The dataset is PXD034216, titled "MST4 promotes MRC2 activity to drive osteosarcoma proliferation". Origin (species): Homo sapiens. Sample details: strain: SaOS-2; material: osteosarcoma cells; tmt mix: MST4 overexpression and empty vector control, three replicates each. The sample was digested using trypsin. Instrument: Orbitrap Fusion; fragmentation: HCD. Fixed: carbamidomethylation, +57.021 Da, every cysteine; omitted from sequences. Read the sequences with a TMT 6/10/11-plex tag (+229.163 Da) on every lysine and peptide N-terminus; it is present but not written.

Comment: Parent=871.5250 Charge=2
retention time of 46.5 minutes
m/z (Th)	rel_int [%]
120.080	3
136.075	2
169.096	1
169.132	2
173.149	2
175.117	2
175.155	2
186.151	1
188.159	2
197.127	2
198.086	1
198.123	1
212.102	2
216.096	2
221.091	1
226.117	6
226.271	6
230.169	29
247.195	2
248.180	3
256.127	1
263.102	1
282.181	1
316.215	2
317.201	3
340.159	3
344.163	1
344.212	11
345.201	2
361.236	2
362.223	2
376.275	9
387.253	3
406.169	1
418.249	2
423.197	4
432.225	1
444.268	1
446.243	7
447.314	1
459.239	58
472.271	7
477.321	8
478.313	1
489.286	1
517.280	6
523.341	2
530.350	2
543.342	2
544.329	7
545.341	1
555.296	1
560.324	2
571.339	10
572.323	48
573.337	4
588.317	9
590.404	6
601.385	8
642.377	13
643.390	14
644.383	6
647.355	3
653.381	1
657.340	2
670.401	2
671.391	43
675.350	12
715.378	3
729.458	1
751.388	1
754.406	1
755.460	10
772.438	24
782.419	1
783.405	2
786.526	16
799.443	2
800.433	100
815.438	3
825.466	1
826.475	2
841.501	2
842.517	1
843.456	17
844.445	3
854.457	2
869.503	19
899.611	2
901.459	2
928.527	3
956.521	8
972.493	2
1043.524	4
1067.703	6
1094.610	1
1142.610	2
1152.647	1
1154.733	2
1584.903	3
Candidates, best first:
1. SEAASPALPVITK [99%]
Modifications: only the fixed ones
Chemical formula: C73[13C]8H138N16[15N]2O23
Calculated mass: 1741.0391 Da
Precursor mass error: -2.1 ppm
Backbone bonds with an ion: 10 of 12
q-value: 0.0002
Protein match: Forkhead box protein C2 (FOXC2, Q99958)
Taxon: Homo sapiens
Observed mass: 1741.035 Da
Order not fixed by the main ion series: P6-A7, P9-V10
Peak annotations: y(1) = 376.275, y(2) = 477.321, y(3) = 590.404, y(5) = 786.526, y(6) = 899.611, y(8) = 1067.703, y(9) = 1154.733, b(1) = 317.201, b(2) = 446.243, b(3) = 517.280, b(4) = 588.317, b(5) = 675.350, b(8) = 956.521, b(10) = 1152.647, b(5)-H2O = 657.340, a(2) = 418.249, a(3) = 489.286, a(4) = 560.324, a(5) = 647.355, a(8) = 928.527, tag ion = 230.169